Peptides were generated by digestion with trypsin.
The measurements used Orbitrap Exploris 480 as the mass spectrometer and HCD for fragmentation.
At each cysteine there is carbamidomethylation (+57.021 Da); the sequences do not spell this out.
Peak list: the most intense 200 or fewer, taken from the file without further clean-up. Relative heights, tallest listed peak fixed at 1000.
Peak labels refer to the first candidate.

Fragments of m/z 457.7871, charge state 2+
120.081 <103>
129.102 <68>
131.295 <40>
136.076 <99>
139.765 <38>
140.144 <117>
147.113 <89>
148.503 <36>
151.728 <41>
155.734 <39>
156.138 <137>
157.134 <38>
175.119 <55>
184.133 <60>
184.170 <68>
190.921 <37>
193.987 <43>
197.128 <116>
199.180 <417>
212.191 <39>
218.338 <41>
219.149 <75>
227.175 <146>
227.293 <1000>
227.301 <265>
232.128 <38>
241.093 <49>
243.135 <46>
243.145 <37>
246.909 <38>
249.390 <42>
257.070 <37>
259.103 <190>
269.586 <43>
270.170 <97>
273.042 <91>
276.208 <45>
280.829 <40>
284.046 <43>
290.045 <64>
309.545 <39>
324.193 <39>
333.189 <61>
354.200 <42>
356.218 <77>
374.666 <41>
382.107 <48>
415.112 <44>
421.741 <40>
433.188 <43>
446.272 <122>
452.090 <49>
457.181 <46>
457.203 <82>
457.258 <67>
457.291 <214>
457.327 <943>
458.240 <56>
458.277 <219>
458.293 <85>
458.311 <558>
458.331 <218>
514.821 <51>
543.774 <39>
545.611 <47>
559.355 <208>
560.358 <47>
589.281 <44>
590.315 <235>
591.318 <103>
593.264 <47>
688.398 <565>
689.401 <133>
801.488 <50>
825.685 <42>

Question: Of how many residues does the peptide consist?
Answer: Its length is 8 residues.

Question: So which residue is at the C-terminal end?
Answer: R, arginine.

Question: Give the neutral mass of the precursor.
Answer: It comes to 913.560 Da, via (m/z − 1.00728) × 2.

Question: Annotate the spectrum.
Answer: [(688.398, "y6"), (199.180, "a2"), (559.355, "y5"), (227.175, "b2"), (689.401, "y6 iso1"), (446.272, "y4"), (356.218, "b3"), (333.189, "y3"), (175.119, "y1"), (801.488, "y7"), (560.358, "y5 iso1")]

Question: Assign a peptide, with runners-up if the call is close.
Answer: LIEILASR [near certain]